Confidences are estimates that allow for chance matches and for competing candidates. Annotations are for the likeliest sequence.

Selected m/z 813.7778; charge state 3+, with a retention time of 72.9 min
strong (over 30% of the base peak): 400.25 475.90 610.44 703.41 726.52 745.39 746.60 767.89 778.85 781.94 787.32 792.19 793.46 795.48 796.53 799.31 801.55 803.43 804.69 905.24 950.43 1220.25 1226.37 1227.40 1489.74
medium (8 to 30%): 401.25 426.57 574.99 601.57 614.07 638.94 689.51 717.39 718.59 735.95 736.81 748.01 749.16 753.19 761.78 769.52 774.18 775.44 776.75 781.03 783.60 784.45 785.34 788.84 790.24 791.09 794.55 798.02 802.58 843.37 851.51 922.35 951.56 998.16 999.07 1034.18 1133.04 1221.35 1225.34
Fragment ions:
767.89,b13^2
950.43,b7
475.90,b7^2
745.39,y15^2
703.41,b12^2
905.24,y9
610.44,b10^2 or y12^2
1220.25,y12
1489.74,y15
951.56,b7+i
851.51,b6
574.99,b9^2
717.39,y7
1034.18,y10
638.94,b11^2
1133.04,b21^2
1221.35,y12+i
ID: [TMT6plex]-VRGPIVVPTAGEETSGNSGNLR
Confidence in the match: 90%
Modified residues: a TMT 6/10/11-plex tag on the N-terminus
Formula: C100[13C]4H176N31[15N]O35
Error: +1.4 ppm
Bonds covered: 9 of 21
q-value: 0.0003
Taxon: Homo sapiens
Precursor neutral mass: 2438.312 Da
Stretches of unproven order: V1-V6, P8-T9, T14-S15, G16-L21

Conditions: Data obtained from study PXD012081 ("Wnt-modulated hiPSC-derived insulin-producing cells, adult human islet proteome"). Organism: Homo sapiens. Recorded for this sample: run type: fraction series; material: hiPSC-derived pancreatic endocrine cells and adult pancreatic islets (mixed in TMT pool); extract: basic pH reversed-phase peptide fraction. Enzyme: trypsin. Fragmentation by CID; spectra measured on Orbitrap Fusion. Fragment masses are of low resolution, good to about 0.5 m/z.